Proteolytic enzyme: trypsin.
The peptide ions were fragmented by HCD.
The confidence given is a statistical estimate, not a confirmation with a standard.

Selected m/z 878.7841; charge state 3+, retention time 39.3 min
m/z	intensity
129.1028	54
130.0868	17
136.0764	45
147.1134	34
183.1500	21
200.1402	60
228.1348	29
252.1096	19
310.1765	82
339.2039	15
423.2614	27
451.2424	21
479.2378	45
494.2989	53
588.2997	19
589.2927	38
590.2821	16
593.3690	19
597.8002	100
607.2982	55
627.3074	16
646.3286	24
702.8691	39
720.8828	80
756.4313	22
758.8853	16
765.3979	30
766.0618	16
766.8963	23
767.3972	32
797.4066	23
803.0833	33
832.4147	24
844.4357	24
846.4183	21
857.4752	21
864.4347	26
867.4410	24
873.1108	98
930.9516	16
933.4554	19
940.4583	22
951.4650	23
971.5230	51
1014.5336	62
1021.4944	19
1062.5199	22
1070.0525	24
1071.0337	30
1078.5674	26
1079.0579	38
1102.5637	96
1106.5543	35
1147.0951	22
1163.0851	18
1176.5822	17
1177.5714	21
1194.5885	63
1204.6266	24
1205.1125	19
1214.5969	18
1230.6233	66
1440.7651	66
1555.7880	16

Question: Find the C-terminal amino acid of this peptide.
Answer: That is lysine (K).

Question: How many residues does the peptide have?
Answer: The peptide has 23 residues.

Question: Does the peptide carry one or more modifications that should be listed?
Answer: None to report.

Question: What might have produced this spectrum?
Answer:
* NINHQGSLSKDPLQMNTYVALYK: 0.99

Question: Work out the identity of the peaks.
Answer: 597.8002 b(11)²⁺; 873.1108 precursor-NH3³⁺; 1102.5637 y(9); 310.1765 y(2); 720.8828 y(12)²⁺; 1440.7651 y(12); 1230.6233 y(10); 1194.5885 b(11); 1014.5336 y(18)²⁺; 200.1402 a(2); 607.2982 b(5); 129.1028 y(1)-H2O; 494.2989 y(4); 971.5230 y(8); 136.0764 Imm-Y; 479.2378 b(4); 702.8691 b(13)²⁺; 589.2927 b(5)-H2O; 1106.5543 b(20)²⁺; 147.1134 y(1); 767.3972 b(14)²⁺+i; 1071.0337 b(19)²⁺; 228.1348 b(2); 423.2614 y(3); 1078.5674 y(19)²⁺; 864.4347 b(8); 646.3286 b(12)²⁺; 1070.0525 y(19)-NH3²⁺; 832.4147 b(15)²⁺; 766.8963 b(14)²⁺; 951.4650 b(9); 1147.0951 y(20)²⁺; 756.4313 y(6); 846.4183 b(8)-H2O; 857.4752 y(7); 451.2424 a(4); 1177.5714 b(11)-NH3; 252.1096 int(NH); 933.4554 b(9)-H2O; 1021.4944 b(18)²⁺; 593.3690 y(5); 1163.0851 b(21)²⁺; 1176.5822 b(11)-H2O; 130.0868 y(1)-NH3; 1555.7880 y(13); 930.9516 b(17)-H2O²⁺; 339.2039 int(PLQ)

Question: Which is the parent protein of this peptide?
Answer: SH3 and cysteine-rich domain-containing protein (STAC, Q99469), residues 273 to 295.